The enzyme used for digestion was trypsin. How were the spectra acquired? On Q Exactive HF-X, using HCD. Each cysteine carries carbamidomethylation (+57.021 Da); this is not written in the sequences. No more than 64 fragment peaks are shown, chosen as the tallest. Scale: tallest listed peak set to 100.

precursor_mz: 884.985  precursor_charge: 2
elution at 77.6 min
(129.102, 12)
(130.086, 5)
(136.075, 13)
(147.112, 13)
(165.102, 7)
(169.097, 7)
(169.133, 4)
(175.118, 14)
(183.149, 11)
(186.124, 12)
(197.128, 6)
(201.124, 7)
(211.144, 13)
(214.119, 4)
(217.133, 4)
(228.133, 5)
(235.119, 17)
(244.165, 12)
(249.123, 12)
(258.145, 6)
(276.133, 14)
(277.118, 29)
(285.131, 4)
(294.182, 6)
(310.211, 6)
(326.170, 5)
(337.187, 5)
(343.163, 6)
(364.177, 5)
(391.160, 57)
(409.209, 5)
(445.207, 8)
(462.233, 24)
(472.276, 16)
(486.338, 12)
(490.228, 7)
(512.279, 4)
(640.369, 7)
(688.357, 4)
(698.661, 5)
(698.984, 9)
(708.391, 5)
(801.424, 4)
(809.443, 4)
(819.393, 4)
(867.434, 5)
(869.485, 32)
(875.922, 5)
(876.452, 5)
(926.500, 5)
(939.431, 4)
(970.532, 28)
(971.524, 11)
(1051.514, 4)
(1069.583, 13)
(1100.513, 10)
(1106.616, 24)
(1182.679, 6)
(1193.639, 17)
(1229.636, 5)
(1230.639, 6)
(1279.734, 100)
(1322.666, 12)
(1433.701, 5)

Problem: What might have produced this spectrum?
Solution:
- FENVPLVTPNGDVLVR | 99%

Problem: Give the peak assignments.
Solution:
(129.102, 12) ?
(130.086, 5) ?
(136.075, 13) ?
(147.112, 13) ?
(165.102, 7) ?
(169.097, 7) ?
(169.133, 4) internal VP-CO
(175.118, 14) y1
(183.149, 11) internal PL-CO
(186.124, 12) internal NV-CO
(197.128, 6) internal VP
(201.124, 7) internal VT
(211.144, 13) internal PL
(214.119, 4) internal NV
(217.133, 4) ?
(228.133, 5) ?
(235.119, 17) ?
(244.165, 12) ?
(249.123, 12) a2
(258.145, 6) ?
(276.133, 14) ?
(277.118, 29) b2
(285.131, 4) ?
(294.182, 6) ?
(310.211, 6) internal VPL
(326.170, 5) ?
(337.187, 5) ?
(343.163, 6) internal ENV
(364.177, 5) ?
(391.160, 57) b3
(409.209, 5) ?
(445.207, 8) ?
(462.233, 24) a4
(472.276, 16) ?
(486.338, 12) y4
(490.228, 7) b4
(512.279, 4) ?
(640.369, 7) y12^2
(688.357, 4) ?
(698.661, 5) ?
(698.984, 9) ?
(708.391, 5) ?
(801.424, 4) ?
(809.443, 4) ?
(819.393, 4) ?
(867.434, 5) ?
(869.485, 32) y8
(875.922, 5) ?
(876.452, 5) ?
(926.500, 5) ?
(939.431, 4) ?
(970.532, 28) y9
(971.524, 11) ?
(1051.514, 4) ?
(1069.583, 13) ?
(1100.513, 10) ?
(1106.616, 24) ?
(1182.679, 6) y11
(1193.639, 17) ?
(1229.636, 5) ?
(1230.639, 6) ?
(1279.734, 100) y12
(1322.666, 12) ?
(1433.701, 5) ?
Apparently also in the isolation window: ATFQESPTVTSLVDFK (2+), giving y1 147.112, y2 294.182, y3 409.209, y6 708.391, y7 809.443, y11 1193.639